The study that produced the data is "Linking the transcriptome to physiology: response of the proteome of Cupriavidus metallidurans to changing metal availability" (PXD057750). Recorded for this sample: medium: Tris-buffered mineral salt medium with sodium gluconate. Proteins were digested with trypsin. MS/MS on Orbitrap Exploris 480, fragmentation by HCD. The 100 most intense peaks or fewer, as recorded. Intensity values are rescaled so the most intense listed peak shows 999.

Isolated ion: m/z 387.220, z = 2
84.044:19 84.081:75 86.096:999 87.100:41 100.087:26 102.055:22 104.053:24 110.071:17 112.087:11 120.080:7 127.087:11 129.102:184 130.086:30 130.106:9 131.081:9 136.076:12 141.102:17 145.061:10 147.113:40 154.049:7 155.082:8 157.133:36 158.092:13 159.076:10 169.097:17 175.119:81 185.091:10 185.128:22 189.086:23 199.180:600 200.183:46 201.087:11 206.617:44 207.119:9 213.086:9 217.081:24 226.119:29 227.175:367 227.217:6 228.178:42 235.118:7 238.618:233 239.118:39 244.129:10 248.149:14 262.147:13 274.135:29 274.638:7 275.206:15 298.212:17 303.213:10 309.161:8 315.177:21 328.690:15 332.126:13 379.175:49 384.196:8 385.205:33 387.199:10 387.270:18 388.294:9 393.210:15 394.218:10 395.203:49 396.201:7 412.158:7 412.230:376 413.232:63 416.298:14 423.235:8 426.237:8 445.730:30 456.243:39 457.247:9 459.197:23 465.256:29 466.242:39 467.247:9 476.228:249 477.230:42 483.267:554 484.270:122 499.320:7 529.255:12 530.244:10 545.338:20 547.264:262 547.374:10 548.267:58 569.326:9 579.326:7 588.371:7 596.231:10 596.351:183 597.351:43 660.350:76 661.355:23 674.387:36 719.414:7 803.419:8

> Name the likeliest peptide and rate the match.
ILAPGM[Oxidation]R [high]

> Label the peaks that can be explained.
* 175.119 = y1
* 379.175 = y3
* 476.228 = y4
* 238.618 = y4 2+
* 547.264 = y5
* 274.135 = y5 2+
* 660.350 = y6
* 227.175 = b2
* 298.212 = b3
* 158.092 = y1-NH3
* 315.177 = y3-CH4SO
* 412.230 = y4-CH4SO
* 459.197 = y4-NH3
* 206.617 = y4-CH4SO 2+
* 483.267 = y5-CH4SO
* 530.244 = y5-NH3
* 596.351 = y6-CH4SO
* 199.180 = a2
* 127.087 = internal PG-CO
* 141.102 = internal AP-CO
* 155.082 = internal PG
* 157.133 = internal LA-CO
* 169.097 = internal AP
* 185.128 = internal LA
* 226.119 = internal APG
* 86.096 = imm. L/I
* 104.053 = imm. M
* 112.087 = imm. R-NH3
* 87.100 = imm. L/I iso1
* 200.183 = a2 iso1
* 207.119 = y4-CH4SO 2+ iso1
* 228.178 = b2 iso1
* 239.118 = y4 2+ iso1
* 274.638 = y5 2+ iso1
* 413.232 = y4-CH4SO iso1
* 477.230 = y4 iso1
* 484.270 = y5-CH4SO iso1
* 548.267 = y5 iso1
* 597.351 = y6-CH4SO iso1
* 661.355 = y6 iso1